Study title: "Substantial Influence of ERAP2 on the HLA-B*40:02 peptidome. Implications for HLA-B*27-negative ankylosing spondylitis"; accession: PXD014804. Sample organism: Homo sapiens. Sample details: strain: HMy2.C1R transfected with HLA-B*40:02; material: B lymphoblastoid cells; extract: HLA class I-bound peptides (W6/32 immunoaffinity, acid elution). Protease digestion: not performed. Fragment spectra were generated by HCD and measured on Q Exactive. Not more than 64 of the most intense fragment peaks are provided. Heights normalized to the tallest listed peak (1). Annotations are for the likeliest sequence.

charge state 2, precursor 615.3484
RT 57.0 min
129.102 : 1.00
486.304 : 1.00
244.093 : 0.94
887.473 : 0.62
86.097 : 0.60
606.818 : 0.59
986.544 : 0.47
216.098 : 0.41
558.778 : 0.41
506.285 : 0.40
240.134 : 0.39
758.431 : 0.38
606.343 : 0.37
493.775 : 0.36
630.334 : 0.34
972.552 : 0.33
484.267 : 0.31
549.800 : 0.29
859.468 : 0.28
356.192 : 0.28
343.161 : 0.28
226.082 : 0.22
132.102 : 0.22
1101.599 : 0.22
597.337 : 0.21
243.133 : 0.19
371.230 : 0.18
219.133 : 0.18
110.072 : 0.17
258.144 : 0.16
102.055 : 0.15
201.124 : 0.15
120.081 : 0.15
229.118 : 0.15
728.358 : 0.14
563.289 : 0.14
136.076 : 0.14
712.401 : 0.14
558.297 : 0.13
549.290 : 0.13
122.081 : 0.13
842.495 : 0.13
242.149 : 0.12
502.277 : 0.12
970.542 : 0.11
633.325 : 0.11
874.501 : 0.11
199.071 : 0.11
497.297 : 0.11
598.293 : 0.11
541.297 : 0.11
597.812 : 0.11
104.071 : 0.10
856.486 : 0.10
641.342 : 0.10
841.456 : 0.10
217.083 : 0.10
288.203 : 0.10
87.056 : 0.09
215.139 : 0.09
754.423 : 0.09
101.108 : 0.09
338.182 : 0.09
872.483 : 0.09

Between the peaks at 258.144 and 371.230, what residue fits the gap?
Measured gap 113.086 versus residue mass 113.084: a match to leucine or isoleucine (L/I).

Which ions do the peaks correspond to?
  132.102 y1+
  219.133 y2+
  356.192 y3+
  712.401 y6+
  859.468 y7+
  972.552 y8+
  1101.599 y9+
  258.144 b2+
  371.230 b3+
  633.325 b5+
  874.501 b7+
  506.285 b8++
  549.800 b9++
  201.124 y2-H2O+
  338.182 y3-H2O+
  841.456 y7-H2O+
  240.134 b2-H2O+
  856.486 b7-H2O+
  101.108 a1+
  606.343 precursor-H2O++
  86.097 imm L/I
  102.055 imm E
  110.072 imm H
  120.081 imm F

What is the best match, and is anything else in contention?
KEIFDKIHSL - firm

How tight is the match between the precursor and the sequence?
A theoretical m/z of 615.3481 puts the error at +0.5 ppm.